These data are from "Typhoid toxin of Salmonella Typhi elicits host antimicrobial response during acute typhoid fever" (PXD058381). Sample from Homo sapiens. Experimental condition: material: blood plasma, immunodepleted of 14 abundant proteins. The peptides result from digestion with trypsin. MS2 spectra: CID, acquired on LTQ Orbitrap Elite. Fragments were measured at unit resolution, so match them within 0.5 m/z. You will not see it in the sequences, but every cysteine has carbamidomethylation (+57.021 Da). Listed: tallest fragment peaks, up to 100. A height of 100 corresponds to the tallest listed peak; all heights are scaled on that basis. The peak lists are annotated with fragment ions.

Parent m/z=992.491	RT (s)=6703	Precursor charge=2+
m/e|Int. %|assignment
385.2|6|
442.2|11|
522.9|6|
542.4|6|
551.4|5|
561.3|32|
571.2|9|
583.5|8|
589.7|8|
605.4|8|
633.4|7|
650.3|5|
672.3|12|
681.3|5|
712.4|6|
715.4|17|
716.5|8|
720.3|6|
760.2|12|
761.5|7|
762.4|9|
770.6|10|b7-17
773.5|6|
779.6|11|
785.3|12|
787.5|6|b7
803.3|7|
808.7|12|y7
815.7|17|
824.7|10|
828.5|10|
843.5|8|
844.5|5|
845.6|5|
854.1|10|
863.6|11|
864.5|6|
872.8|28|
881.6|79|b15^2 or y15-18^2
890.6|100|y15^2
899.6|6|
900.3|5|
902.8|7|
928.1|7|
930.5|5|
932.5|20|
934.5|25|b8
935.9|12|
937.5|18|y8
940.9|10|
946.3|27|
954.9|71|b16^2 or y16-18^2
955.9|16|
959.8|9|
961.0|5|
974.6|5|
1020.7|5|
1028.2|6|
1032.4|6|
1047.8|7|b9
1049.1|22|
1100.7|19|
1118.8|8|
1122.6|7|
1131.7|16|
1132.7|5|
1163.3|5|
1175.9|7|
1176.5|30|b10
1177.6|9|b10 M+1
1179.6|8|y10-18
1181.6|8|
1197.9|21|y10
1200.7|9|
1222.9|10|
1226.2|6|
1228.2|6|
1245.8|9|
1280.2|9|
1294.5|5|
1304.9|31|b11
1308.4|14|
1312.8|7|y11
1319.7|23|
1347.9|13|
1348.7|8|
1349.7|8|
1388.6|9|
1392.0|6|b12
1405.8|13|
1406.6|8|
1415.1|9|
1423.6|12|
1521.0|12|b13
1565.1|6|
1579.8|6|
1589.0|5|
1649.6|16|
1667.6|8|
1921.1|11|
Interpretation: GFPIKEDFLEQSEQLFG
Confidence: 99%
PTMs: none | Chemical formula: C92H134N20O29 | Share of listed intensity explained: 36% | Backbone bonds with an ion: 9 of 16 | Source protein: Alpha-2-antiplasmin (SERPINF2, P08697) | Location: 171-187 | Taxon: Homo sapiens | Measured neutral mass: 1982.967 Da | Specificity: one end was not made by the enzyme | Stretches of unproven order: G1-F2, P3-E6, Q14-G17